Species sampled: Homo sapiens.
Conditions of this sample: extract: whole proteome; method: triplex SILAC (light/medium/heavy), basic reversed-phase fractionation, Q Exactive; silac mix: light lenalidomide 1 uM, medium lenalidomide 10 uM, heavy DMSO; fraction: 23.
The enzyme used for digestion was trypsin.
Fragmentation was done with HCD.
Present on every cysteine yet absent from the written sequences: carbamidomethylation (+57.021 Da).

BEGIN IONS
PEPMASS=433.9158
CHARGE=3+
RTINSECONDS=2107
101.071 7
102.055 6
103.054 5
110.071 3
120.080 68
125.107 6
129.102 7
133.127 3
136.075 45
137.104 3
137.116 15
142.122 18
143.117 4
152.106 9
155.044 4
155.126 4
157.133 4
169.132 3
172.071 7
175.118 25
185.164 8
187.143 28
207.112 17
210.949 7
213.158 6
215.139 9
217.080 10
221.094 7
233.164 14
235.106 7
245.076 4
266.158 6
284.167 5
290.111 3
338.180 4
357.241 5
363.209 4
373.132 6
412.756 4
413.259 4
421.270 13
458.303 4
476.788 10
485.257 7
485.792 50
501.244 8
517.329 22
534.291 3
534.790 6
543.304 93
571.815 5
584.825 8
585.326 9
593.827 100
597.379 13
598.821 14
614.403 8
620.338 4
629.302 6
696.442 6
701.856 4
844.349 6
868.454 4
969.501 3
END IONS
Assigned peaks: y1 175.118 | y5 614.403 | y6^2+ 357.241 | y7^2+ 421.270 | y8^2+ 485.792 | y9^2+ 543.304 | y10^2+ 593.827 | b2 215.139 | y3-17 413.259 | y5-17 597.379 | y6-17 696.442 | y7-17^2+ 412.756 | y8-18^2+ 476.788 | y9-17^2+ 534.790 | y10-18^2+ 584.825 | a2 187.143 | LV-28 internal 185.164 | LV internal 213.158 | TD internal 217.080 | DE internal 245.076 | DEQ internal 373.132 | imm(Q) 101.071 | imm(E) 102.055 | y10-18^2+ 13C 585.326
Peptide matches:
#1 LTDEQVALVRR (confidence 99%)
Formula: C55H98N18O18
Calculated monoisotopic mass: 1298.7306 Da
Error: -3.9 ppm
Matched intensity: 54%
From protein: Ribosome biogenesis protein BOP1 (BOP1, Q14137)
Residues: 196-206
Species: Homo sapiens
Measured neutral mass: 1298.726 Da